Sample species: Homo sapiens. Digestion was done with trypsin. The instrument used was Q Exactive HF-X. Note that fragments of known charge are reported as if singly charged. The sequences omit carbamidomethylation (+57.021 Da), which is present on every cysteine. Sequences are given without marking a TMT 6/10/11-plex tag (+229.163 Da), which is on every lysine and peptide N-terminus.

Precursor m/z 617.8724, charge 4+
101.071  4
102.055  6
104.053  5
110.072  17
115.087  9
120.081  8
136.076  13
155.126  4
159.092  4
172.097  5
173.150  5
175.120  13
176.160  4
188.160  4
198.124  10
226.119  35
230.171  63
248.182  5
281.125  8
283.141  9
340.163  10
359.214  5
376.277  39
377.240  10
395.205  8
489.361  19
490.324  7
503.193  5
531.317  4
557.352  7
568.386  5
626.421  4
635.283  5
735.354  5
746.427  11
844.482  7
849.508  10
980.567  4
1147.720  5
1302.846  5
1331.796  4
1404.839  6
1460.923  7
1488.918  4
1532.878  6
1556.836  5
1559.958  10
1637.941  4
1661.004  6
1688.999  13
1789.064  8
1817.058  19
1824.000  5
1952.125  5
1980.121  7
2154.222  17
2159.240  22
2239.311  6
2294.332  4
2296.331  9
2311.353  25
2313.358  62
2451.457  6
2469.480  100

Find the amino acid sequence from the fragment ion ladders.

The precursor ion at m/z 617.8724 carries charge 4+, so its neutral mass is 2467.460 Da.

y ladder from the C-terminus, baseline water + proton = 19.018:
y1 376.277: +357.259 = K(+229.16)
y2 489.361: +113.084 = L/I
y ion 980.567: +491.206 = residues left unassigned
Final y -> MH+: 1487.90 = residues left unassigned

b ions read from the N-terminal end; the starting point is a proton (1.007):
b1 359.214: +358.207 = E with the terminal +229.16
b ion 1302.846: +943.632 = residues left unassigned
b ion 1488.918: +186.072 = W
b ion 1559.958: +71.040 = A
b ion 1688.999: +129.041 = E
b ion 1817.058: +128.059 = Q
b ion 1980.121: +163.063 = Y
The last b ion falls 470.34 short of MH+ minus water, which corresponds to a gap that fits K(+229.16) + L/I (order open)

These singly charged ions give only part of the sequence: E<943.632>WAEQYLK. Any L could be I.

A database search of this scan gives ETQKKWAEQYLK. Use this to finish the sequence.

The gap of 943.632 is TQK(tmt)K(tmt), calculated 943.622.
The whole peptide comes to 2467.461 Da, against 2467.460 measured.

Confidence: almost certain, 99%
Fragment annotation: 101.071 immonium Q | 102.055 immonium E | 136.076 immonium Y | 159.092 immonium W | 230.171 intact tag | 359.214 b1+ | 376.277 y1+ | 489.361 y2+ | 980.567 y6+ | 1302.846 b5+ | 1460.923 a6+ | 1488.918 b6+ | 1559.958 b7+ | 1661.004 a8+ | 1688.999 b8+ | 1789.064 a9+ | 1817.058 b9+ | 1952.125 a10+ | 1980.121 b10+